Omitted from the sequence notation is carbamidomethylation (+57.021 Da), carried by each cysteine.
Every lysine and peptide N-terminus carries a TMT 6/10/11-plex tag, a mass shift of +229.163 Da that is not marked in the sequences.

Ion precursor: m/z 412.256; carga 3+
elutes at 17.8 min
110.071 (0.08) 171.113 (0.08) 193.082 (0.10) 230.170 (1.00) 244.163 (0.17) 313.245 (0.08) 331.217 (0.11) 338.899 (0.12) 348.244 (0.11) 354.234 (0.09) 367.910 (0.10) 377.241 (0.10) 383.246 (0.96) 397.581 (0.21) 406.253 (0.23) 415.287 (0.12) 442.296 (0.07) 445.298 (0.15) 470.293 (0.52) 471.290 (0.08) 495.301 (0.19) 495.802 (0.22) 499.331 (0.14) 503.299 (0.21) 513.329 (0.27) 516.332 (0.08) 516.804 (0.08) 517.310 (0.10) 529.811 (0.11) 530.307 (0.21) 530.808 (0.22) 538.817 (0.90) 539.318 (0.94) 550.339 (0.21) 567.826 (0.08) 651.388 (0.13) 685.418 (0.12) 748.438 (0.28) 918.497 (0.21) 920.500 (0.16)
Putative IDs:
#1 TRPTKSS | 0.99
Modifications: only the fixed ones; Formula: C47[13C]8H97N13[15N]2O16; Explained intensity: 34%; Bond coverage: 5 of 6; Protein: Large ribosomal subunit protein eL28 (RPL28, P46779); Location: 131-137; Neutral mass: 1233.746 Da
Peak identities:
110.071 (0.08) [unassigned] 171.113 (0.08) [unassigned] 193.082 (0.10) [y2] 230.170 (1.00) [tag ion] 244.163 (0.17) [b2 2+] 313.245 (0.08) [unassigned] 331.217 (0.11) [b1] 338.899 (0.12) [unassigned] 348.244 (0.11) [unassigned] 354.234 (0.09) [unassigned] 367.910 (0.10) [unassigned] 377.241 (0.10) [unassigned] 383.246 (0.96) [unassigned] 397.581 (0.21) [unassigned] 406.253 (0.23) [p-H2O 3+] 415.287 (0.12) [unassigned] 442.296 (0.07) [unassigned] 445.298 (0.15) [unassigned] 470.293 (0.52) [b2-NH3] 471.290 (0.08) [unassigned] 495.301 (0.19) [unassigned] 495.802 (0.22) [unassigned] 499.331 (0.14) [unassigned] 503.299 (0.21) [unassigned] 513.329 (0.27) [b5-NH3 2+] 516.332 (0.08) [unassigned] 516.804 (0.08) [unassigned] 517.310 (0.10) [unassigned] 529.811 (0.11) [unassigned] 530.307 (0.21) [unassigned] 530.808 (0.22) [unassigned] 538.817 (0.90) [unassigned] 539.318 (0.94) [unassigned] 550.339 (0.21) [y3] 567.826 (0.08) [unassigned] 651.388 (0.13) [y4] 685.418 (0.12) [b4] 748.438 (0.28) [y5] 918.497 (0.21) [unassigned] 920.500 (0.16) [unassigned]

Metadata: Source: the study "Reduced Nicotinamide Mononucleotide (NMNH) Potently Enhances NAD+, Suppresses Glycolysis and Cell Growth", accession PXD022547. The sample was prepared from Homo sapiens. Proteins extracted in 8 M urea, reduced, alkylated, trypsin digested 14 h, TMT sixplex labelled, pooled, desalted, HPLC fractionated; nano-LC-MS/MS on Orbitrap Fusion Lumos in data-dependent acquisition. Experimental condition: material: cultured cells. Proteolysis was carried out with trypsin. Which instrument and fragmentation? Orbitrap Fusion Lumos and HCD.